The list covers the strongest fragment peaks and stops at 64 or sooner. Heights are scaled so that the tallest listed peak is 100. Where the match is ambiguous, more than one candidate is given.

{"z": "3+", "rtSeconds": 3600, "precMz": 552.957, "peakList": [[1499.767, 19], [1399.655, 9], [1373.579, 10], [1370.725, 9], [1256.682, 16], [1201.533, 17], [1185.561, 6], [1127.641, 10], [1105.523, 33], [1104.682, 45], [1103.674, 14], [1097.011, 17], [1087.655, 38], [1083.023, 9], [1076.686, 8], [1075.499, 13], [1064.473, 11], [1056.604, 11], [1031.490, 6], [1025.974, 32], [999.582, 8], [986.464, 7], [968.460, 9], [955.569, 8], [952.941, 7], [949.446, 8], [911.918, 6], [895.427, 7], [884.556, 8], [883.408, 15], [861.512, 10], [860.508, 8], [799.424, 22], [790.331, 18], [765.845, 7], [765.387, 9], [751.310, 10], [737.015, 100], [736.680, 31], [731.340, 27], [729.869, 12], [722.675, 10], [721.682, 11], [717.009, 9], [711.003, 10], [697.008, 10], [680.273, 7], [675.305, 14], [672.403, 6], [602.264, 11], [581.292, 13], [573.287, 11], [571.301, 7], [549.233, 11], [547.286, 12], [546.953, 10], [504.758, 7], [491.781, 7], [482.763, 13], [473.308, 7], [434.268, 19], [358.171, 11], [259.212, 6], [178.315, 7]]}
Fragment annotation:
675.305,y6
790.331,y7 +D
602.264,z5
986.464,z9
1185.561,z11 +AQ
1399.655,z13 +DV
434.268,b8^2+
491.781,b9^2+ +D
259.212,c2 +LK
473.308,c4 +DV
672.403,c6 +AQ
884.556,c8 +IV
999.582,c9 +D
1056.604,c10 +G
1127.641,c11 +A
1256.682,c12 +E
1370.725,c13 +N
1499.767,c14 +E
546.953,precursor-18^3+
547.286,precursor-18^3+ isotope
Suggested sequence: LKDVAQIVDGAENER - very strong, 99%
Intensity explained: 24%
Backbone bonds with an ion: 10 of 14
Measured neutral mass: 1655.849 Da

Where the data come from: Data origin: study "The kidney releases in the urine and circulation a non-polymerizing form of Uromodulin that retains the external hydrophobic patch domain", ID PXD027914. Sample conditions: organism: Homo sapiens; method: Orbitrap Fusion Lumos, trypsin digest, EThcD. The digesting enzyme was trypsin. These are EThcD spectra.